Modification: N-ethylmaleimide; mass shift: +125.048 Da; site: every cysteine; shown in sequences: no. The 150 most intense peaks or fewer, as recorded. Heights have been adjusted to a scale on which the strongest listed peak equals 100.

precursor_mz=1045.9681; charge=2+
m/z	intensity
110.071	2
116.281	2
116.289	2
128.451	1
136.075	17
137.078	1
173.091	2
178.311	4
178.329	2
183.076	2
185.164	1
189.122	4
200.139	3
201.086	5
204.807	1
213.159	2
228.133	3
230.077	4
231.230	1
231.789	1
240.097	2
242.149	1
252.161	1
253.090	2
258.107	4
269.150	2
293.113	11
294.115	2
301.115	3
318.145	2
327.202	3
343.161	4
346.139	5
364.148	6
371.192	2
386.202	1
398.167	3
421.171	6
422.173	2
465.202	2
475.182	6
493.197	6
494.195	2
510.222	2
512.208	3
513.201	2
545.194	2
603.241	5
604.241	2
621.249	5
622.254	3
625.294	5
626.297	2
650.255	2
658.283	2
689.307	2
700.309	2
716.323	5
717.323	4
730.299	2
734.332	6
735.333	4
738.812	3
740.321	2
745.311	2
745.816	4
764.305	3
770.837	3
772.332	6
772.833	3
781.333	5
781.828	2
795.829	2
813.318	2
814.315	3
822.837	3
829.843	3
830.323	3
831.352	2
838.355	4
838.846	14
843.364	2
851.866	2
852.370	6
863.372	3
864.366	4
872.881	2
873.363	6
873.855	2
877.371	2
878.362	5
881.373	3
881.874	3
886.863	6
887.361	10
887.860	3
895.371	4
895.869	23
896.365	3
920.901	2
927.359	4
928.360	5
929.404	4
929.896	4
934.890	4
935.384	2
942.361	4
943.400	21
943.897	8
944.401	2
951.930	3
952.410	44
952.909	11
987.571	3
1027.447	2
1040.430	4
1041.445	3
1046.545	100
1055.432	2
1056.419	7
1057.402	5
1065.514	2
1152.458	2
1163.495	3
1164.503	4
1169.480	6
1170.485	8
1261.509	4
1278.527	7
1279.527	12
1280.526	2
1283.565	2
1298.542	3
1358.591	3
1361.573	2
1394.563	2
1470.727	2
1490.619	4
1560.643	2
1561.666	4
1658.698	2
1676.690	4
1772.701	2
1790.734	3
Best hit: EAYEQLEYHDPNADNLVA
Reliability: firm
Molecular formula: C91H131N23O34 | Monoisotopic mass: 2089.9229 Da | Mass error: -0.6 ppm | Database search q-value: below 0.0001 | Measured neutral mass: 2089.922 Da | Residues the ladder does not order: E1-A2, Y8-H9, P11-N12, V17-A18
Explained peaks:
- 110.071: imm H
- 136.075: imm Y
- 137.078: imm Y isotope
- 173.091: a2
- 183.076: b2-H2O
- 189.122: y2
- 201.086: b2
- 301.115: internal NAD
- 327.202: internal NLV
- 343.161: internal DNL
- 346.139: b3-H2O
- 364.148: b3
- 371.192: internal EQL
- 398.167: internal DPNA
- 421.171: internal YEQ
- 422.173: internal YEQ isotope
- 475.182: b4-H2O
- 493.197: b4
- 512.208: internal PNADN
- 545.194: internal EYHD
- 603.241: b5-H2O
- 604.241: b5-H2O isotope
- 621.249: b5
- 622.254: b5 isotope
- 625.294: internal PNADNL
- 626.297: internal PNADNL isotope
- 716.323: b6-H2O
- 717.323: b6-H2O isotope
- 734.332: b6
- 735.333: b6 isotope
- 745.311: b12^2
- 829.843: b14-NH3^2
- 838.355: b14^2
- 863.372: b7
- 886.863: b15-NH3^2
- 887.361: b15-NH3^2 isotope
- 887.860: b15-NH3^2 2nd isotope
- 895.371: b15^2
- 943.400: b16-NH3^2
- 943.897: b16-NH3^2 isotope
- 944.401: b16-NH3^2 2nd isotope
- 1163.495: b9
- 1164.503: b9 isotope
- 1261.509: b10-NH3
- 1278.527: b10
- 1560.643: b13
- 1772.701: b15-NH3

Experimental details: Species in the dataset: Yarrowia lipolytica and Rhodotorula toruloides. Recorded for this sample: strain: IFO0880; material: cells; method: label-free data-dependent acquisition, Orbitrap Fusion Lumos. Digestion protease: trypsin. Dissociation method: HCD.